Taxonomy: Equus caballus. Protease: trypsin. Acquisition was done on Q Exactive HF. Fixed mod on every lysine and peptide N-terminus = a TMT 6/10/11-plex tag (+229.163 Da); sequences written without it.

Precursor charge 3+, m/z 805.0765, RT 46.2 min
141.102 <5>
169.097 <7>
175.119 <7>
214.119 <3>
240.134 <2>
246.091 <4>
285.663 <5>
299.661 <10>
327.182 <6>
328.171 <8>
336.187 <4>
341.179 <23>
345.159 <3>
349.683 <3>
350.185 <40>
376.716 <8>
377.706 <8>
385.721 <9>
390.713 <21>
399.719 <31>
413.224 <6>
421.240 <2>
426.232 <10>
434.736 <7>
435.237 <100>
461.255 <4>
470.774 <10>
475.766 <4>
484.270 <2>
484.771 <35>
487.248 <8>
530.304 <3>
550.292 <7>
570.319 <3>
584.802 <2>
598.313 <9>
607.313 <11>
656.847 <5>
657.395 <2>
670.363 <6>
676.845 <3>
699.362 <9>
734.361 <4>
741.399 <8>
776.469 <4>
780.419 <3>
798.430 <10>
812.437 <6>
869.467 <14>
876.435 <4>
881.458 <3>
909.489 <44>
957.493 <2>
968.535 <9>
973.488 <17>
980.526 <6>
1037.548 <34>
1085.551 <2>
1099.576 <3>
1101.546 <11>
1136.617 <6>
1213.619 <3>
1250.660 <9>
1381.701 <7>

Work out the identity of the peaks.
141.10 int(AP-CO); 169.10 int(AP); 175.12 y1; 214.12 int(NV); 240.13 int(APA); 246.09 int(MN); 299.66 b4 2+; 341.18 b5-H2O 2+; 345.16 int(VMN); 350.19 b5 2+; 390.71 b6-H2O 2+; 399.72 b6 2+; 426.23 b7-H2O 2+; 435.24 b7 2+; 461.26 b3; 475.77 b8-H2O 2+; 484.77 b8 2+; 487.25 y10 2+; 530.30 y5; 550.29 b9 2+; 570.32 a4; 598.31 b4; 607.31 b10 2+; 656.85 b11 2+; 670.36 y7-CH4SO; 676.85 b12-NH3 2+; 699.36 b5; 734.36 y7; 741.40 y8-CH4SO; 780.42 b6-H2O; 798.43 b6; 812.44 y9-CH4SO; 869.47 b7; 876.44 y9; 909.49 y10-CH4SO; 968.54 b8; 973.49 y10; 980.53 y11-CH4SO; 1037.55 y12-CH4SO; 1099.58 b9; 1101.55 y12; 1136.62 y13-CH4SO; 1213.62 b10; 1250.66 y14-CH4SO; 1381.70 y15-CH4SO

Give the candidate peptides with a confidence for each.
SGSHTVAVMNVGAPAAGM[+15.9949]NAAVR (prob. 99%)

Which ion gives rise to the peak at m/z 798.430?
m/z 798.430 is due to b6, that is, the first 6 residues (SGSHTV), charge 1+.